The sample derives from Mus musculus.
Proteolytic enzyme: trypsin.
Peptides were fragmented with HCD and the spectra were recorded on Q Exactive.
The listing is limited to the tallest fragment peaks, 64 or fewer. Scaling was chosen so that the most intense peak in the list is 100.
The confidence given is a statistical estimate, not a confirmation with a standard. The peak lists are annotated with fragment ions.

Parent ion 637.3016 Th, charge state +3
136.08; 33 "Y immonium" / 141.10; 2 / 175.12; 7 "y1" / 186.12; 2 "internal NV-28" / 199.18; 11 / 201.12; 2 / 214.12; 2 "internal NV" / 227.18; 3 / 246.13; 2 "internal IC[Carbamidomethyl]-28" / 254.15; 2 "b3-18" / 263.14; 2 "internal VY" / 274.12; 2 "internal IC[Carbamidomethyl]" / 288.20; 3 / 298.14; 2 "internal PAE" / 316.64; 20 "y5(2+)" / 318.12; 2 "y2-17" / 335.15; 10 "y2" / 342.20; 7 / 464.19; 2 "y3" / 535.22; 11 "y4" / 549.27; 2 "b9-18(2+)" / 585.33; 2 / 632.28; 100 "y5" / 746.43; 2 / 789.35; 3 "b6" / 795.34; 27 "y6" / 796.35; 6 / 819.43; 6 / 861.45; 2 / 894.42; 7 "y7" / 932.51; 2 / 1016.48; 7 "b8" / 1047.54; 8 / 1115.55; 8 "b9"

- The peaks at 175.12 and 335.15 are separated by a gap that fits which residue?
  Difference 160.03, in line with cysteine (C) with carbamidomethylation (residue mass 160.03).

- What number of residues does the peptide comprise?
  Residue count: 15.

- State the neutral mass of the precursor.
  The m/z less the proton mass (1.00728), all multiplied by 3, is 1908.883 Da.

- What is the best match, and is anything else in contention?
  1. GTIC[Carbamidomethyl]K[GG]DLNVYPAEC[Carbamidomethyl]R - confident, 99%

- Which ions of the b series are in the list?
  b6, b8 and b9.

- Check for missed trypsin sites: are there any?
  None.

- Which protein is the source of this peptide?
  DNA-directed RNA polymerase I subunit RPA2 (Polr1b, P70700), residues 90 to 104.